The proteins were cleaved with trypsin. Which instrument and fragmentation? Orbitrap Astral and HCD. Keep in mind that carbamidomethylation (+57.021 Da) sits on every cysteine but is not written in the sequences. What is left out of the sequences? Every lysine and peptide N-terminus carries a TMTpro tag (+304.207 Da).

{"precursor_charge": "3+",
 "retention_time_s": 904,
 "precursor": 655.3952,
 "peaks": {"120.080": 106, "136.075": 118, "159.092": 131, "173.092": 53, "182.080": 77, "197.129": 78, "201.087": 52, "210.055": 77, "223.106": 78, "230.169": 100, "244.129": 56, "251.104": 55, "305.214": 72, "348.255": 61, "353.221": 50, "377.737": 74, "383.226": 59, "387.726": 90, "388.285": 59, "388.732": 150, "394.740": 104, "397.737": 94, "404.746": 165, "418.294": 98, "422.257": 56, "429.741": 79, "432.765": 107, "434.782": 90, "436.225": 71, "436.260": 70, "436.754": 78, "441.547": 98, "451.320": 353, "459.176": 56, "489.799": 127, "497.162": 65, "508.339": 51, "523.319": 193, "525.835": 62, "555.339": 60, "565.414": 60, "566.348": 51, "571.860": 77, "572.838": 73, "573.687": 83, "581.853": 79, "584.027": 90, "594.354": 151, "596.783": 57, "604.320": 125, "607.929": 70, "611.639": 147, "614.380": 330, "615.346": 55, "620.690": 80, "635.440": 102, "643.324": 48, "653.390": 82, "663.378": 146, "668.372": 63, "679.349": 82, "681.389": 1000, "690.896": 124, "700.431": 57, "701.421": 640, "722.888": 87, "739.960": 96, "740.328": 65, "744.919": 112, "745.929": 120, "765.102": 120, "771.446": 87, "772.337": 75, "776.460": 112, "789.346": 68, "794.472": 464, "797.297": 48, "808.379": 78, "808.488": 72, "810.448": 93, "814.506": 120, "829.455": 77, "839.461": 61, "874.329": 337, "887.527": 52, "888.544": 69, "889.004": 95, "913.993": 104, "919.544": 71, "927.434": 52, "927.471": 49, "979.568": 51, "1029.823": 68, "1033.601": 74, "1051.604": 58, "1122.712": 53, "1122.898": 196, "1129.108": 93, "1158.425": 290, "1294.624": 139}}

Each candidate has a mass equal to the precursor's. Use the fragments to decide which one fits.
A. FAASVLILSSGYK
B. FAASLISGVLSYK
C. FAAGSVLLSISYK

B (FAASLISGVLSYK). Per candidate, the matched b and y ions number 5 for A, 9 for B and 6 for C.

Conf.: 0.99
Identified fragments: 120.080 = immonium F; 136.075 = immonium Y; 244.129 = internal SGV; 305.214 = whole tag; 451.320 = y1+; 523.319 = b2+; 594.354 = b3+; 614.380 = y2+; 653.390 = a4+; 663.378 = b4-H2O+; 681.389 = b4+; 701.421 = y3+; 776.460 = b5-H2O+; 794.472 = b5+; 814.506 = y4+; 1033.601 = b8-H2O+; 1051.604 = b8+